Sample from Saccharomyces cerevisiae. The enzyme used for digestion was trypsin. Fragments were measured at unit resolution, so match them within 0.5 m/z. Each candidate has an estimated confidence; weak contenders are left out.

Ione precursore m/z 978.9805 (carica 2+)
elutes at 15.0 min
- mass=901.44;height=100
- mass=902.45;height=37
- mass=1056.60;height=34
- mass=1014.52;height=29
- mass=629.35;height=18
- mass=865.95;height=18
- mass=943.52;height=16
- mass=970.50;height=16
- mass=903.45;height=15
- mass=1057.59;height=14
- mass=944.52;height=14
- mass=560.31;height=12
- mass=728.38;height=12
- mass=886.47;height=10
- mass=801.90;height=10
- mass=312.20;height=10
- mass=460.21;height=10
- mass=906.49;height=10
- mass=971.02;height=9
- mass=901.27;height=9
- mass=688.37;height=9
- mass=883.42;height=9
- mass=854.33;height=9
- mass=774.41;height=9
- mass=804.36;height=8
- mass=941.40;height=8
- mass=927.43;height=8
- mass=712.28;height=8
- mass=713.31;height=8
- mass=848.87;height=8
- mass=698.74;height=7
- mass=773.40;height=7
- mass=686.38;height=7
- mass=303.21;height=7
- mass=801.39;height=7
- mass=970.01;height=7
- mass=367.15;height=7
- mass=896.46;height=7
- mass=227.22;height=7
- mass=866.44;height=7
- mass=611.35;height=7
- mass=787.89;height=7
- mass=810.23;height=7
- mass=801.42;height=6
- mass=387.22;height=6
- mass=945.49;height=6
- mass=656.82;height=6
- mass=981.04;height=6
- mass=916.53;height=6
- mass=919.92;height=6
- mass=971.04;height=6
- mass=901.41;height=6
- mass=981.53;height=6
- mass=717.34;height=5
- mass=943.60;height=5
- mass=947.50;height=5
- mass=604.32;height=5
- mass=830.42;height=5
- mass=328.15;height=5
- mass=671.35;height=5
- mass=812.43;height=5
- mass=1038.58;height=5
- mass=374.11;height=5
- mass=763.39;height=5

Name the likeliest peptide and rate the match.
LIEGDTGSGIIPDEQERQ
Confidence in the match: very high, 99%

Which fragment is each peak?
227.22 -> b2+ | 303.21 -> y2+ | 560.31 -> y4+ | 611.35 -> b6-H2O+ | 629.35 -> b6+ | 671.35 -> y5-H2O+ | 686.38 -> b7+ | 773.40 -> b8+ | 801.39 -> y15++ | 804.36 -> y6+ | 812.43 -> b9-H2O+ | 830.42 -> b9+ | 865.95 -> y16++ | 883.42 -> y7-H2O+ | 901.44 -> y7+ | 902.45 -> y7+ iso1 | 943.52 -> b10+ | 970.01 -> p-H2O++ | 1014.52 -> y8+ | 1038.58 -> b11-H2O+ | 1056.60 -> b11+ | 1057.59 -> b11+ iso1

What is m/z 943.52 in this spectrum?
Peak at m/z 943.52, assigned b10+: the first 10 residues (LIEGDTGSGI), charge 1+.

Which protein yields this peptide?
Protein FMP42 (FMP42, Q04991), residues 231 to 248.

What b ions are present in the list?
b2, b6, b7, b8, b9, b10 and b11.

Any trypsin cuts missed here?
Total missed: 1 (after R17).